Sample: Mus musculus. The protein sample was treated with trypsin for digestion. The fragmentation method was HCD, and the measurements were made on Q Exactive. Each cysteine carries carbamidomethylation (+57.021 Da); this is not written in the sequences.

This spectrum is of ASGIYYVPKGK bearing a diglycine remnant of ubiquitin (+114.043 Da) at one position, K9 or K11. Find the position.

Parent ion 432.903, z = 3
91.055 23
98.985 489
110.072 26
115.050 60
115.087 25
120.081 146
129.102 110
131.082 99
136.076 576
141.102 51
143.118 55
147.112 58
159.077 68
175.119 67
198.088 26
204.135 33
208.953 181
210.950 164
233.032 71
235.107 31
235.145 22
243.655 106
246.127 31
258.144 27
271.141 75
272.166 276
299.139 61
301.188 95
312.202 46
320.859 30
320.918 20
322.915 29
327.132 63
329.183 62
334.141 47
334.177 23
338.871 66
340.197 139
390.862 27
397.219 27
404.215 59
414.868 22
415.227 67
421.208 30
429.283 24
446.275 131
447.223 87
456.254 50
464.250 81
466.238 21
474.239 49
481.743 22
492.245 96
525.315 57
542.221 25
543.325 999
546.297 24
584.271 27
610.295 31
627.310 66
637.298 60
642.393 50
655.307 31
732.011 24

Agreement with y1 at 147.112 and y2 at 204.135 is found for K9 but not for K11. The site of modification is K9; the peptide is ASGIYYVPK[GG]GK.

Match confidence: high
Explained peaks: 129.102 (y1-H2O) | 131.082 (a2) | 136.076 (imm(Y)) | 147.112 (y1) | 159.077 (b2) | 198.088 (b3-H2O) | 204.135 (y2) | 258.144 (int. SGI) | 272.166 (y4 2+) | 299.139 (int. YY-CO) | 301.188 (a4) | 312.202 (int. PK[GG]-CO) | 327.132 (int. YY) | 329.183 (b4) | 334.177 (int. GIY) | 340.197 (int. PK[GG]) | 397.219 (int. PK[GG]G) | 421.208 (int. SGIY) | 446.275 (y3) | 464.250 (a5) | 474.239 (b5-H2O) | 492.245 (b5) | 525.315 (y4-H2O) | 543.325 (y4) | 627.310 (a6) | 637.298 (b6-H2O) | 642.393 (y5) | 655.307 (b6)